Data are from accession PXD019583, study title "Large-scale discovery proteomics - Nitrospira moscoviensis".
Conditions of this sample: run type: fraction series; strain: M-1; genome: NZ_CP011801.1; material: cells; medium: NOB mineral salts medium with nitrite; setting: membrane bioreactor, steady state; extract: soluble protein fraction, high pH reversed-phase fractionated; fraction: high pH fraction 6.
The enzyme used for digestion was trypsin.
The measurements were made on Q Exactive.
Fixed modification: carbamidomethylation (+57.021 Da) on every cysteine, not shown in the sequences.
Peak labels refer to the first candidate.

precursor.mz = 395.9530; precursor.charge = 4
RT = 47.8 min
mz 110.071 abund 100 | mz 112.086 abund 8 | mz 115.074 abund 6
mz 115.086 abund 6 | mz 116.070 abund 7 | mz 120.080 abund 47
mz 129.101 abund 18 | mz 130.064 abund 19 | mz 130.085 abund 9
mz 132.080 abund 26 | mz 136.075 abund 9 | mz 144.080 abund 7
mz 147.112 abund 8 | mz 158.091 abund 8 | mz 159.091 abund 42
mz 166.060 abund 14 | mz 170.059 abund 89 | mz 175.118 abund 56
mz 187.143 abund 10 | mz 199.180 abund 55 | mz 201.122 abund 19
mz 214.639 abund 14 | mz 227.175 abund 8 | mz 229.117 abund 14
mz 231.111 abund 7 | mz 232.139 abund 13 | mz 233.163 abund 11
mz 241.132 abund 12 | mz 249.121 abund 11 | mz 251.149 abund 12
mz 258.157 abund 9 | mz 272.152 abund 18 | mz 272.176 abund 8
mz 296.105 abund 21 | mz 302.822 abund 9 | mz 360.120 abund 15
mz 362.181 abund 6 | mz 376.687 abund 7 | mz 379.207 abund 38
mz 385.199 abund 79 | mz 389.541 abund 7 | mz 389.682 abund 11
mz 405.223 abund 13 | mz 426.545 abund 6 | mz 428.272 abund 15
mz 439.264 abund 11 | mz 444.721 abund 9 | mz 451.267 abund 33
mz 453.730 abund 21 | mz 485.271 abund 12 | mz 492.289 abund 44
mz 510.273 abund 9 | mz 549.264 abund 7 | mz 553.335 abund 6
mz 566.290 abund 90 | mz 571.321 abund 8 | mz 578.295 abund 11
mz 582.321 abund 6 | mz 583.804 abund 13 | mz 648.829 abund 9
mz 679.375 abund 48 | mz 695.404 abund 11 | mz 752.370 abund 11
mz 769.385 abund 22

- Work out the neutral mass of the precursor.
  Taking the proton mass 1.00728 off the m/z and then multiplying by 4 gives 1579.783 Da.

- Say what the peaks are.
  110.071: imm. H, 112.086: imm. R-NH3, 120.080: imm. F, 158.091: y1-NH3, 159.091: imm. W, 175.118: y1, 214.639: y3^2, 258.157: a2, 272.152: y4^2, 302.822: y7^3, 376.687: y6-NH3^2, 385.199: y6^2, 389.541: y9^3, 428.272: y3, 444.721: y7-H2O^2, 453.730: y7^2, 510.273: y8^2, 583.804: y9^2, 752.370: y6-NH3, 769.385: y6

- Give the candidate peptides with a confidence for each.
  WVEFIHPEDRPR - 99%
Probable second peptide in the scan: LKAGDPLIFGR (3+, m/z 396.23): 232.139: y2, 379.207: y3, 485.271: b5, 492.289: y4, 582.321: b6, 695.404: b7